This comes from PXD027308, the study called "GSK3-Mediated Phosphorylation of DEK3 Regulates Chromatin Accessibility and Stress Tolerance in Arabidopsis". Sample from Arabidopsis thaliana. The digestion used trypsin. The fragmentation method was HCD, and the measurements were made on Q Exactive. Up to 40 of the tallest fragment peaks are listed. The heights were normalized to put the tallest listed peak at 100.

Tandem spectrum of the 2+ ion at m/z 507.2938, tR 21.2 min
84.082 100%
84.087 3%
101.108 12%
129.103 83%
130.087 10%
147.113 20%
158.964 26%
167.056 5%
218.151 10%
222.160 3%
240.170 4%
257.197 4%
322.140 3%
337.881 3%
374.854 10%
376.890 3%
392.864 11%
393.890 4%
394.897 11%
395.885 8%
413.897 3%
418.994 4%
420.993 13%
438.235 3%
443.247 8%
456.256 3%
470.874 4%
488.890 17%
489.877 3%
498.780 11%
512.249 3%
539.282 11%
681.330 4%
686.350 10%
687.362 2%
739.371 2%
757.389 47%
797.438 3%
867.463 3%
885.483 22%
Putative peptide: KKAFTGYAK (confidence 99%)
Theoretical neutral mass: 1012.5706 Da
Mass error: +2.4 ppm
Matched intensity: 71%
Bond coverage: 7 of 8
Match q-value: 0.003
Identified fragments:
84.08 imm(K-NH3)
101.11 a1
129.10 y1-H2O
130.09 y1-NH3
147.11 y1
218.15 y2
240.17 b2-NH3
257.20 b2
322.14 int(TGY)
438.24 y4
443.25 y8++
498.78 precursor-NH3++
539.28 y5
686.35 y6
739.37 y7-H2O
757.39 y7
885.48 y8